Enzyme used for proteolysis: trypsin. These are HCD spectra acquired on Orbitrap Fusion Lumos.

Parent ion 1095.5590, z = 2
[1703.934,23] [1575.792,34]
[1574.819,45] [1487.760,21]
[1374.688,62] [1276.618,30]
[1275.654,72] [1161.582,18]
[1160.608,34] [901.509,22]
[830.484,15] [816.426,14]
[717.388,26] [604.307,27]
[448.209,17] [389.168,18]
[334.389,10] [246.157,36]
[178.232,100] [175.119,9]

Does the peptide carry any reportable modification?
No.

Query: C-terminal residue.
R, that is, arginine.

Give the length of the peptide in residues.
Its length is 21 residues.

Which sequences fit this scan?
* VSSDVQSLVDMQALLGVSDAR | high, 99%

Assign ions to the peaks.
y1 = 175.119, y2 = 246.157, y4 = 448.209, y6 = 604.307, y7 = 717.388, y8 = 830.484, y9 = 901.509, y11 = 1160.608, y12 = 1275.654, y13 = 1374.688, y14 = 1487.760, y15 = 1574.819, b4 = 389.168, b8 = 816.426

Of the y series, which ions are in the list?
y1, y2, y4, y6, y7, y8, y9, y11, y12, y13, y14 and y15.